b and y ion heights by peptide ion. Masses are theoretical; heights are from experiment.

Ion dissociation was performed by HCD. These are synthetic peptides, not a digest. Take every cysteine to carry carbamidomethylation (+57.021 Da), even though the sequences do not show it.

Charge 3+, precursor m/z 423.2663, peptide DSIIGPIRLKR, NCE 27
175.119=45 = y1
203.066=57 = b2
286.703=2 = y4^2
316.150=39 = b3
391.772=46 = y6^2
416.298=2 = y3
420.282=568 = y7^2
429.234=5 = b4
476.824=1000 = y8^2
533.366=319 = y9^2
576.882=24 = y10^2

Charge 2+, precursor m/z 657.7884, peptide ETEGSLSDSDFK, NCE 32
147.113=121 = y1
231.098=210 = b2
294.181=501 = y2
360.140=17 = b3
406.195=14 = y7^2
409.208=104 = y3
417.162=7 = b4
449.711=4 = y8^2
478.222=29 = y9^2
496.240=327 = y4
504.194=10 = b5
593.267=28 = y11^2
611.267=274 = y5
617.278=6 = b6
698.299=1000 = y6
811.383=449 = y7
898.415=249 = y8
955.437=597 = y9
1084.479=259 = y10
1185.527=17 = y11

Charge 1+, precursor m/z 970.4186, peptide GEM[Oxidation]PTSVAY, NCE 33
182.081=61 = y1
187.071=257 = b2
253.118=186 = y2
334.107=1000 = b3
532.207=68 = b5
619.239=75 = b6
637.319=351 = y6
718.308=122 = b7
789.345=53 = b8

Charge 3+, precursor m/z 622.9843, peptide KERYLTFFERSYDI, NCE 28
132.102=415 = y1
247.129=440 = y2
345.700=112 = b5^2
396.224=175 = b6^2
469.758=224 = b7^2
543.293=160 = b8^2
690.393=83 = b5
729.380=103 = b11^2
782.368=269 = y6
810.912=225 = b12^2
868.426=1000 = b13^2
869.925=249 = y13^2
929.436=460 = y7
1076.505=154 = y8

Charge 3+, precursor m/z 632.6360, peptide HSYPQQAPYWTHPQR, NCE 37
175.119=193 = y1
200.619=9 = y3^2
225.098=452 = b2
243.111=81 = b4^2
269.148=62 = y4^2
303.178=44 = y2
307.140=405 = b5^2
319.672=34 = y5^2
371.169=169 = b6^2
388.162=640 = b3
400.230=847 = y3
406.688=89 = b7^2
412.712=44 = y6^2
455.214=11 = b8^2
485.214=63 = b4
494.243=45 = y7^2
537.289=372 = y4
542.770=133 = y8^2
578.288=26 = y9^2
613.273=487 = b5
638.337=522 = y5
741.331=191 = b6
754.873=18 = y12^2
812.369=246 = b7
824.416=538 = y6
836.405=12 = y13^2
987.480=250 = y7
1072.485=63 = b9
1084.532=1000 = y8
1155.569=161 = y9
1283.628=89 = y10
1359.612=9 = b11
1411.687=16 = y11

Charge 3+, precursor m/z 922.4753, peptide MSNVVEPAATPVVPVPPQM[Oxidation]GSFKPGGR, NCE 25
175.119=26 = y1
219.080=45 = b2
333.123=288 = b3
386.215=115 = y4
432.191=460 = b4
531.260=233 = b5
637.819=536 = y12^2
660.302=197 = b6
735.880=177 = y14^2
785.414=62 = y15^2
805.432=22 = y8
828.392=34 = b8
883.475=303 = y17^2
899.429=58 = b9
933.998=129 = y18^2
969.517=56 = y19^2
1000.477=71 = b10
1005.035=44 = y20^2
1053.562=1000 = y21^2
1118.083=359 = y22^2
1167.617=325 = y23^2
1217.152=40 = y24^2
1274.631=234 = y12
1470.752=263 = y14
1765.942=45 = y17

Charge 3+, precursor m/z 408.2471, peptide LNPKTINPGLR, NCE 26
175.119=24 = y1
221.642=160 = y4^2
228.134=260 = b2
278.664=3 = y5^2
288.203=15 = y2
345.224=56 = y3
442.277=392 = y4
449.777=132 = y8^2
498.303=1000 = y9^2
554.330=74 = b5
555.325=201 = y10^2
556.320=135 = y5
667.414=12 = b6
669.404=83 = y6
770.452=370 = y7
781.457=13 = b7
898.547=30 = y8

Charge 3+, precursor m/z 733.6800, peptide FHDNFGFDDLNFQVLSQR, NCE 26
175.119=91 = y1
252.150=17 = y4^2
285.135=78 = b2
301.685=13 = y5^2
303.178=117 = y2
359.651=9 = b6^2
365.714=42 = y6^2
390.210=781 = y3
400.162=24 = b3
433.185=32 = b7^2
439.248=118 = y7^2
490.698=30 = b8^2
496.270=48 = y8^2
503.294=1000 = y4
514.204=66 = b4
548.212=198 = b9^2
552.812=11 = y9^2
602.362=853 = y5
604.754=71 = b10^2
661.273=137 = b5
661.775=153 = b11^2
718.294=158 = b6
730.421=648 = y6
735.310=258 = b12^2
799.339=95 = b13^2
843.418=4 = y14^2
848.873=86 = b14^2
865.363=123 = b7
877.489=350 = y7
905.415=14 = b15^2
980.390=66 = b8
991.532=283 = y8
1095.417=334 = b9
1104.616=19 = y9
1208.501=141 = b10
1219.643=13 = y10
1322.544=167 = b11
1334.670=9 = y11
1469.612=41 = b12
1597.671=9 = b13

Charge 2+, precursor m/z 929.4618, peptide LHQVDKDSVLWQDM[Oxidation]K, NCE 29
251.150=1000 = b2
294.148=478 = y2
379.209=516 = b3
409.175=216 = y3
478.277=255 = b4
593.304=214 = b5
723.313=246 = y5
782.891=271 = b13^2
836.397=276 = y6
836.426=276 = b7
872.920=364 = y14^2
1135.611=286 = b10
1380.646=241 = y11
1564.775=307 = b13

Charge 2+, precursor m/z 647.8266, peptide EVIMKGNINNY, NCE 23
182.081=452 = y1
229.118=849 = b2
296.124=657 = y2
342.202=366 = b3
410.167=356 = y3
473.243=132 = b4
500.268=93 = b9^2
533.771=352 = y9^2
557.290=536 = b10^2
658.359=100 = b6
694.315=118 = y6
772.402=214 = b7
822.410=359 = y7
885.486=545 = b8
953.451=611 = y8
999.529=511 = b9
1066.535=1000 = y9
1113.572=123 = b10

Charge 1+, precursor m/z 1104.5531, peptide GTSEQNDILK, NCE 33
147.113=212 = y1
159.076=71 = b2
260.197=430 = y2
373.281=374 = y3
375.151=278 = b4
488.308=554 = y4
503.210=285 = b5
602.351=766 = y5
617.253=153 = b6
730.409=433 = y6
732.279=1000 = b7
845.364=759 = b8
859.452=173 = y7
946.484=213 = y8
958.448=188 = b9

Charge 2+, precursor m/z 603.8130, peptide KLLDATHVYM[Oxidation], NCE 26
166.053=412 = y1
242.186=161 = b2
329.117=1000 = y2
355.270=116 = b3
390.224=202 = b7^2
428.185=129 = y3
439.758=417 = b8^2
470.297=143 = b4
483.223=11 = y8^2
521.290=493 = b9^2
539.766=16 = y9^2
541.334=55 = b5
565.244=115 = y4
642.382=62 = b6
666.292=78 = y5
737.329=119 = y6
779.441=174 = b7
852.356=166 = y7
878.509=443 = b8
965.440=362 = y8
1041.573=136 = b9
1078.524=211 = y9

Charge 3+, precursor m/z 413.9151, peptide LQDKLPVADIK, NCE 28
147.113=390 = y1
242.150=245 = b2
260.197=772 = y2
321.695=419 = y6^2
348.208=135 = b6^2
357.177=87 = b3
375.224=70 = y3
442.284=64 = y8^2
446.261=388 = y4
485.272=212 = b4
499.798=162 = y9^2
545.329=234 = y5
563.827=165 = y10^2
598.356=223 = b5
642.382=1000 = y6
755.466=112 = y7